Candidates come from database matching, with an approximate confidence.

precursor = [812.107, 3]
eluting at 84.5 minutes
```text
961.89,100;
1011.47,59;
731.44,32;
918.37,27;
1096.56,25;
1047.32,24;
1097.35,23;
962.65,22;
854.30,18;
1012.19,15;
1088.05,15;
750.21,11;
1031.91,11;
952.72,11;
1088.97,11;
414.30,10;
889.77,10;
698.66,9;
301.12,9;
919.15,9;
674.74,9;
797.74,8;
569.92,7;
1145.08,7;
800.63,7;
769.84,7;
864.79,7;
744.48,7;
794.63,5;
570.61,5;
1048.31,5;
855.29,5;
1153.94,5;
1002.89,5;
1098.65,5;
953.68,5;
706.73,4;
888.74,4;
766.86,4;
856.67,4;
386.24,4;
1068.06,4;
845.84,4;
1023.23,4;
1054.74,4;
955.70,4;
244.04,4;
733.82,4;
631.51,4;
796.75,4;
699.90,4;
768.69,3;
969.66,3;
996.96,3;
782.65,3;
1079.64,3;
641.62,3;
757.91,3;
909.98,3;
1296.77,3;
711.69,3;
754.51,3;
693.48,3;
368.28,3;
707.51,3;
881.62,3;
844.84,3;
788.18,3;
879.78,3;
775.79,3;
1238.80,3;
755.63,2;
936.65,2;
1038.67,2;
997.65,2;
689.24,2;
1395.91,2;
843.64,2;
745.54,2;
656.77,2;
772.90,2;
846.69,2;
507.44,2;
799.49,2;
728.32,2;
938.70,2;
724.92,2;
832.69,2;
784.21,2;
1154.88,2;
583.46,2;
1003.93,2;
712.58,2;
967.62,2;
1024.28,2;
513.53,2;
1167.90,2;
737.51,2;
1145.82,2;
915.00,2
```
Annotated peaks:
782.65 y7
938.70 y8
750.21 y14²⁺
854.30 y16²⁺
889.77 y17²⁺
961.89 y19²⁺
1011.47 y20²⁺
674.74 y20³⁺
731.44 y22³⁺
244.04 b2
301.12 b3
414.30 b4
728.32 b8
799.49 b9
1031.91 b21²⁺
1088.05 b22²⁺
952.72 y19-H2O²⁺
918.37 b10-H2O or y18²⁺
1096.56 y22²⁺ or a12
Rank 1: (cam)-ADGLVSGAAHSTGDTVRPALQIIK
ID confidence: 85%
Modified residues: carbamidomethylation on the N-terminus; Calculated monoisotopic mass: 2433.2976 Da; Protein match: Phosphate acetyltransferase (pta, P65862); Protein positions: 118-141; Species: Staphylococcus aureus; Precursor neutral mass: 2433.299 Da; Order taken from the database: A1-D2, S6-G7, S11-V16, P18-Q21, I23-K24

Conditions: Sample organism: Staphylococcus aureus subsp. aureus str. Newman. The enzyme used for digestion was trypsin. Fragmentation = CID. Expect fragment mass errors of up to 0.5 m/z.